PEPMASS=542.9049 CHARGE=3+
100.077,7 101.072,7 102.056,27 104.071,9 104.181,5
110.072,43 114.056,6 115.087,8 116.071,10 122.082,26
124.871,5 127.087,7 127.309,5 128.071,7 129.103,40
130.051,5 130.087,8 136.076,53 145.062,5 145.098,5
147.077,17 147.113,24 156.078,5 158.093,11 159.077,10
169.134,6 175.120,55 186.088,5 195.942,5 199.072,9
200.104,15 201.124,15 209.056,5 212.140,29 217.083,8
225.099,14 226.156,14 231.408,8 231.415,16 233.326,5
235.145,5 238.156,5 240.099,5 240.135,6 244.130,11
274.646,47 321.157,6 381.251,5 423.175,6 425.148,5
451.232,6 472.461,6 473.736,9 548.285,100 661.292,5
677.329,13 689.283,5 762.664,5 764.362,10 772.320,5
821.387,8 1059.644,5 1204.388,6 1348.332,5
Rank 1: ERSDSGGSSSEPFER (confidence 0.90)
Modifications: none; Calculated monoisotopic mass: 1625.6918 Da; Intensity explained: 33%; Bond coverage: 6 of 14; Protein match: Protein PRRC2A (Prrc2a, Q7TSC1); Position in protein: 757-771; Order taken from the database: E1-G7, F13-E14
Fragment assignments: y1 +R 175.120 | y3 +FE 451.232 | y4 +P 548.285 | y4^2 274.646 | y5 +E 677.329 | y6 +S 764.362 | b7 689.283 | y1-NH3 158.093 | b9-H2O^2 423.175 | a1 102.056 | a7 661.292

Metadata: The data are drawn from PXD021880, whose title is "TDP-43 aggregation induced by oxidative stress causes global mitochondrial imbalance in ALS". The sample under study is from Mus musculus. The sample was digested using trypsin. Instrument = Q Exactive HF. Charge deconvolution was applied to those fragments whose charge was readable.